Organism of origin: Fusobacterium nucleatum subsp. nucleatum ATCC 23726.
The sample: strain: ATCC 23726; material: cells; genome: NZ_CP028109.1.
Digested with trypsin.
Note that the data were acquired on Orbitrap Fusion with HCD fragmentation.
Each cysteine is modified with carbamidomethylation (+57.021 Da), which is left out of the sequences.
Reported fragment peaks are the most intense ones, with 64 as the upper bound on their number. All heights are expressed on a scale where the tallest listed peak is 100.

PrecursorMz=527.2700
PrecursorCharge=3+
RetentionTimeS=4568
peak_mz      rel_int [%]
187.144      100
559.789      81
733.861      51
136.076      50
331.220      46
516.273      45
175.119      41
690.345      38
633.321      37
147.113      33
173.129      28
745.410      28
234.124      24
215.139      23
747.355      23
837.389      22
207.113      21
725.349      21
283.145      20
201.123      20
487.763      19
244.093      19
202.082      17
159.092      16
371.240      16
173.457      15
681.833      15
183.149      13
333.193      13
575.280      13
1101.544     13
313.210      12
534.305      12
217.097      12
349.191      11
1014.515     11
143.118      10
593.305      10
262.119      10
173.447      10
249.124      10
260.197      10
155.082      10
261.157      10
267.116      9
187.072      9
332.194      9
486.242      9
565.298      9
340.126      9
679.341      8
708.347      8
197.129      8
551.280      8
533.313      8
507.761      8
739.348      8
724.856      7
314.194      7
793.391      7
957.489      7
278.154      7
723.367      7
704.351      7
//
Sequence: LSNFSGPINFGDRR
Confidence in the match: near certain
Molecular formula: C69H106N22O21 | Monoisotopic mass: 1578.7903 Da | Share of listed intensity explained: 50% | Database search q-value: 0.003 | From protein: UbiD family decarboxylase (HMPREF0397_1769, D5REY4) | Residues: 1023-1036 | Measured neutral mass: 1578.788 Da
Explained peaks: 155.08 (internal-GP) | 173.13 (a2+) | 175.12 (y1+) | 201.12 (b2+) | 202.08 (internal-SN) | 234.12 (internal-NF-CO) | 262.12 (internal-NF) | 313.21 (y2-H2O+) | 314.19 (y2-NH3+) | 331.22 (y2+) | 486.24 (y4-NH3+) | 487.76 (y8++) | 507.76 (y9-NH3++) | 516.27 (y9++) | 551.28 (y10-NH3++) | 559.79 (y10++) | 633.32 (y11++) | 681.83 (y12-NH3++) | 690.35 (y12++) | 724.86 (y13-H2O++) | 725.35 (y13-NH3++) | 733.86 (y13++) | 747.36 (y6-NH3+) | 957.49 (y8-NH3+) | 1014.52 (y9-NH3+) | 1101.54 (y10-NH3+)